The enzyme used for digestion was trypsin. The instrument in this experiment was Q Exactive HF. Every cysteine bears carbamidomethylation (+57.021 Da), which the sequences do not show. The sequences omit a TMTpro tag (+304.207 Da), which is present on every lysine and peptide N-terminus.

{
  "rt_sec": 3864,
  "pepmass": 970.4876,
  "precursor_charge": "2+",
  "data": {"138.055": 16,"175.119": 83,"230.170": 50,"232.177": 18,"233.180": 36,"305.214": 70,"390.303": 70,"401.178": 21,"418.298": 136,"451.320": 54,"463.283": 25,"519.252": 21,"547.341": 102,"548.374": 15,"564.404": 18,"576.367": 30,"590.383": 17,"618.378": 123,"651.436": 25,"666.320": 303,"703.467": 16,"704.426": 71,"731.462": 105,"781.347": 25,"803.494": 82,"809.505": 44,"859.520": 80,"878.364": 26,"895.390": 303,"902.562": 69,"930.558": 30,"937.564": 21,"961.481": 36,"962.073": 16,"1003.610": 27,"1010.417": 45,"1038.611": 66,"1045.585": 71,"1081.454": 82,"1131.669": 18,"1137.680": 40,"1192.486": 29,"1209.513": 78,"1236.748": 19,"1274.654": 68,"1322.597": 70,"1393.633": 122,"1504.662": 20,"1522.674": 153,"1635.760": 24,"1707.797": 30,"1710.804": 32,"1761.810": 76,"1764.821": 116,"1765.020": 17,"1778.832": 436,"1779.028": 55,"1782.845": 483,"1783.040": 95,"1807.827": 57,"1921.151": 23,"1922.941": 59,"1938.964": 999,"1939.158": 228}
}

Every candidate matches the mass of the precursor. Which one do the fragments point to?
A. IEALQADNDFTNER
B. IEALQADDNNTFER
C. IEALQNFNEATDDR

A, that is, IEALQADNDFTNER.

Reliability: confident
Labelled peaks: 666.320 (y5); 895.390 (y7); 1522.674 (y13); 418.298 (b1); 618.378 (b3); 1393.633 (y12); 731.462 (b4); 547.341 (b2); 175.119 (y1); 1081.454 (y9); 859.520 (b5); 1209.513 (y10); 1045.585 (b7); 1322.597 (y11); 390.303 (a1); 305.214 (whole tag); 902.562 (a6); 1274.654 (b9); 1010.417 (y8); 961.481 (precursor-H2O²⁺); 930.558 (b6); 1192.486 (y10-NH3); 878.364 (y7-NH3); 781.347 (y6); 401.178 (y3-NH3); 519.252 (y4); 1504.662 (y13-H2O); 590.383 (a3); 703.467 (a4)